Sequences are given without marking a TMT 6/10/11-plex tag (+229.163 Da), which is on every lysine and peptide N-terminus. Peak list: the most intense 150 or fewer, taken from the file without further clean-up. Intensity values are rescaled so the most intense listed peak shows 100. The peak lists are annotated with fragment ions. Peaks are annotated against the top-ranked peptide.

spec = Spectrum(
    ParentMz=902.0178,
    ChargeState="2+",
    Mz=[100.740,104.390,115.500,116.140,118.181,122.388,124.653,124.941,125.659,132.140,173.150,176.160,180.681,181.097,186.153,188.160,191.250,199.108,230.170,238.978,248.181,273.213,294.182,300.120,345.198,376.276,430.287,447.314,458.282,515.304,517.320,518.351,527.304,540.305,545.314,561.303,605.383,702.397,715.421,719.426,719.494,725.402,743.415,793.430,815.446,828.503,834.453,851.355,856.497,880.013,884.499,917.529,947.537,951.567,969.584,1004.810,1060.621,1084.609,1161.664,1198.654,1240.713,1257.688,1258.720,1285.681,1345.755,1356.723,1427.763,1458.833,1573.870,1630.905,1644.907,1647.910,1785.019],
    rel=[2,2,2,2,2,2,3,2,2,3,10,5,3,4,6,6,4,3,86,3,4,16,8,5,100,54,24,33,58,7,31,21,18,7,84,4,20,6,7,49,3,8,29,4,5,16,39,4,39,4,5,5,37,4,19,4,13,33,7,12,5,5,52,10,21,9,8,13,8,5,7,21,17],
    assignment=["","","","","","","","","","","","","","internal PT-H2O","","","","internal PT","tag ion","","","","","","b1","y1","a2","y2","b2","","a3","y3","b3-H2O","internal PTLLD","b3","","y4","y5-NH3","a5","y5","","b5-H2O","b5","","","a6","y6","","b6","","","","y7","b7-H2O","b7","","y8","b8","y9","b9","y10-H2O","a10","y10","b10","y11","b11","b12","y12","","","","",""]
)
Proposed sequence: DLSPTLLDNSAAK (0.99)
Modifications: only the fixed ones; Molecular formula: C73[13C]8H137N17[15N]2O26; Calculated mass: 1802.0191 Da; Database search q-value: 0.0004; Observed mass: 1802.021 Da; Order not shown by the fragments: none

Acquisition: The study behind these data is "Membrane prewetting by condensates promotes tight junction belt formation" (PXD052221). Sample source (organism): Canis lupus familiaris. Enzyme used for proteolysis: trypsin. Spectra were acquired on Orbitrap Fusion Lumos.